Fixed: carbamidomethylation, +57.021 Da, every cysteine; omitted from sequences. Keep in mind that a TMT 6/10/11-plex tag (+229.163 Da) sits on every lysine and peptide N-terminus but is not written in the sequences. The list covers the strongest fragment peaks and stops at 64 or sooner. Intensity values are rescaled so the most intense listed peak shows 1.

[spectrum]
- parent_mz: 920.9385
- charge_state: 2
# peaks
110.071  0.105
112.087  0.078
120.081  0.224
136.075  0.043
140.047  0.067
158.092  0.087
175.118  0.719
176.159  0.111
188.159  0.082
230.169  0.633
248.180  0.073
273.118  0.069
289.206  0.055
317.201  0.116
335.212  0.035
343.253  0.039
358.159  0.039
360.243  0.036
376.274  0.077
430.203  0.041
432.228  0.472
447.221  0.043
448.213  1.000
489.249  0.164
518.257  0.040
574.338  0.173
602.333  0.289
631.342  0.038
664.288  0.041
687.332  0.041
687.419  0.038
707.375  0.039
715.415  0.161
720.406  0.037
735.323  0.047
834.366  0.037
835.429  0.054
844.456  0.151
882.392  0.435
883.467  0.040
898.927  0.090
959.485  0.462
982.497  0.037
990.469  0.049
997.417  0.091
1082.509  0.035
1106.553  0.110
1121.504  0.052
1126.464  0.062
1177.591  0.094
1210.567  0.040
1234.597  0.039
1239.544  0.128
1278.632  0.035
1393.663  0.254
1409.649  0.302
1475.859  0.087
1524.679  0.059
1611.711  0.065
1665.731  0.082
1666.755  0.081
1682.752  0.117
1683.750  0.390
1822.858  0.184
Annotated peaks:
imm. R-NH3 112.09
imm. F 120.08
y1-NH3 158.09
y1 175.12
intact tag 230.17
y2-NH3 273.12
a1 289.21
b1 317.20
internal LED 358.16
y4-H2O 430.20
b2 432.23
y4 448.21
b3 489.25
a4 574.34
b4 602.33
y6 664.29
a5 687.42
b5 715.42
y7 735.32
b6 844.46
y8 882.39
b7 959.49
y9 997.42
b8 1106.55
y10 1126.46
b9 1177.59
y11 1239.54
b10 1278.63
b11 1393.66
y13 1409.65
y14 1524.68
b14 1666.76
Peptide call: SDGILEDFATDGTDR
Probability: 99%
Elemental formula: C74[13C]4H122N19[15N]O31 | Theoretical neutral mass: 1839.8689 Da | Mass error: -3.5 ppm | Intensity explained: 74% | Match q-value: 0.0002 | Observed mass: 1839.862 Da | Order not shown by the fragments: G12-D14

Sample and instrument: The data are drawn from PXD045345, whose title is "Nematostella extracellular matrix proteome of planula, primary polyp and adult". Material from Nematostella vectensis was analysed. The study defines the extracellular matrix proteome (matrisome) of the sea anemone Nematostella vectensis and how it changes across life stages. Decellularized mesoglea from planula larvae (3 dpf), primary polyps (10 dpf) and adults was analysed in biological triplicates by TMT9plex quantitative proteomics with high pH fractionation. Sample conditions: material: decellularized mesoglea (extracellular matrix). The peptides result from digestion with trypsin. The data come from Q Exactive.